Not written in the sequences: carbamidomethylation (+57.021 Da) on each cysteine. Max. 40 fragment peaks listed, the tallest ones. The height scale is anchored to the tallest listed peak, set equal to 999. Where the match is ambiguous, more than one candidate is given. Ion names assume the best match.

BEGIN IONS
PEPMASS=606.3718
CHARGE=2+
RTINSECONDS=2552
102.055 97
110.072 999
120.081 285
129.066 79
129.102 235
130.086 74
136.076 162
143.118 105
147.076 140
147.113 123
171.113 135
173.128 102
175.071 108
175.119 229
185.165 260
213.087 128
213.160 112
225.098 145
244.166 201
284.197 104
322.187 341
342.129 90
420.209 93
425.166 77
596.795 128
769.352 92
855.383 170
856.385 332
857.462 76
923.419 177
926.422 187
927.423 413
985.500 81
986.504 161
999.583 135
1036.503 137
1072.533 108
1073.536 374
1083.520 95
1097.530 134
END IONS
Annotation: {"129.102": "y1-H2O", "130.086": "y1-NH3", "147.113": "y1", "185.165": "a2", "213.160": "b2", "244.166": "y2", "284.197": "b3", "999.583": "y10"}
First choice: IVASNLVTGLPK
Reliability: probable
Also possible: nothing close
Modifications: none; Calculated mass: 1210.7285 Da; Precursor error: +0.4 ppm; Matched intensity: 17%; Bonds covered: 4 of 11; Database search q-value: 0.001; From protein: Oncoprotein-induced transcript 3 protein (OIT3, Q8WWZ8); Protein positions: 323-334; Measured neutral mass: 1210.729 Da; Residues whose order the peaks leave open: I1-V2, S4-L10

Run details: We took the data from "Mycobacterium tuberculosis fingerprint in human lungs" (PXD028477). The study covers Homo sapiens and Mycobacterium tuberculosis H37Rv. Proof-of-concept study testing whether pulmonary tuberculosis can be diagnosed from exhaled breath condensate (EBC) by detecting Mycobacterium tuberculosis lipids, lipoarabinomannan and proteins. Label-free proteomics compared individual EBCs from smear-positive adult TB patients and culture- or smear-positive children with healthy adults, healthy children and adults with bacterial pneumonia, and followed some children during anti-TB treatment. EBC lyophilised; 35 µg protein in 5% SDS, TCEP/chloroacetamide, S-Trap trypsin digestion; nanoLC C18 50 cm, 60 min gradient, Q Exactive HF-X DDA top12 HCD; Mascot search against human and M. tuberculosis H37Rv. Sample details: material: exhaled breath condensate; extract: total protein, trypsin digest. Peptides were produced with trypsin as the protease. Instrument = Q Exactive HF-X.